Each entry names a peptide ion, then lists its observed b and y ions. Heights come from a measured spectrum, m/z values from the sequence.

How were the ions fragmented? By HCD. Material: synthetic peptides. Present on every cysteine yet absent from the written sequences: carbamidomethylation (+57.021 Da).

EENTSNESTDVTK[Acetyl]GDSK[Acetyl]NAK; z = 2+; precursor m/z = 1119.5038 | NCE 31
218.15 60 y2
332.19 240 y3
373.14 50 b3
474.18 70 b4
502.30 60 y4
561.22 40 b5
589.33 509 y5
704.36 240 y6
761.38 999 y7
931.48 490 y8
1032.53 979 y9
1131.60 400 y10
1246.63 390 y11
1347.68 280 y12
1434.71 569 y13
1563.75 90 y14
1677.79 70 y15
1764.82 70 y16

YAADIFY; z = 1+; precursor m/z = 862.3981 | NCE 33
182.08 30 y1
235.11 569 b2
306.14 200 b3
329.15 190 y2
421.17 999 b4
534.26 100 b5
681.32 10 b6

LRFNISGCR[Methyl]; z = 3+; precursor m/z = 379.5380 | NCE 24
175.09 10 y2(2+)
189.13 70 y1
203.60 20 y3(2+)
247.11 70 y4(2+)
266.16 60 b4(2+)
270.19 40 b2
303.66 10 y5(2+)
322.70 20 b5(2+)
349.17 80 y2
366.21 60 b6(2+)
406.19 679 y3
417.26 30 b3
493.22 949 y4
512.26 40 y8(2+)
531.30 999 b4
606.30 20 y5
644.39 210 b5

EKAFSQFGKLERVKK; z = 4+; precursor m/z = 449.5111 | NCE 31
147.11 859 y1
258.14 120 b2
275.21 140 y2
319.88 60 y8(3+)
329.18 60 b3
368.90 90 y9(3+)
386.76 100 y6(2+)
440.60 140 y11(3+)
450.80 110 y7(2+)
476.25 130 b4
479.31 899 y8(2+)
489.62 210 y12(3+)
513.30 340 y13(3+)
550.31 250 b14(3+)
552.85 999 y9(2+)
556.00 70 y14(3+)
616.88 100 y10(2+)
659.42 120 y5
660.39 809 y11(2+)
733.93 120 y12(2+)
772.50 140 y6